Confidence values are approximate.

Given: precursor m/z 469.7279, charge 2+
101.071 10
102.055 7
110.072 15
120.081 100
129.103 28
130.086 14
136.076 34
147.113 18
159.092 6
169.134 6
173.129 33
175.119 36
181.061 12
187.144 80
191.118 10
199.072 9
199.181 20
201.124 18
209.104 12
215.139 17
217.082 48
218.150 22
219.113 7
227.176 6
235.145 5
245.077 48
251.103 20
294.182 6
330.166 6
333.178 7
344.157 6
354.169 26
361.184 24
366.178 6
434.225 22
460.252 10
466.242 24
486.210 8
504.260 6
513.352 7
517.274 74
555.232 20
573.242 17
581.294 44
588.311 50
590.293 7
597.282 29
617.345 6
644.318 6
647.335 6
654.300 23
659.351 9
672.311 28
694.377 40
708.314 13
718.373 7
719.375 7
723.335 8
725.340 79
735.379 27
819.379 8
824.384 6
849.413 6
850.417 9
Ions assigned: 147.113 y1 +K; 218.150 y2 +A; 333.178 y3 +D; 434.225 y4 +T; 581.294 y5 +F; 694.377 y6 +L; 245.077 b2 +DE; 129.103 y1-H2O; 130.086 y1-NH3; 201.124 y2-NH3; 209.104 y4-NH3 2+; 217.082 a2; 330.166 a3; 102.055 imm E; 120.081 imm F
Assignment: DELFTDAK
Reliability: secure, 99%
PTMs: none; Chemical formula: C41H63N9O16; Precursor error: +2.1 ppm; Share of listed intensity explained: 33%; Precursor neutral mass: 937.441 Da; Order taken from the database: D1-E2

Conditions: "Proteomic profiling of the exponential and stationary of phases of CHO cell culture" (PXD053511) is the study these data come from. Sample: Cricetulus griseus. Sample conditions: strain: CHO-K1GS (non-antibody producing); material: cell pellet; medium: CD FortiCHO with 4 mM L-glutamine; treatment: cycloheximide before harvest; dose: 100 µg/ml for 5 min; time: 96 h (exponential phase). The protease here was trypsin. Fragment spectra were generated by HCD and measured on Orbitrap Eclipse.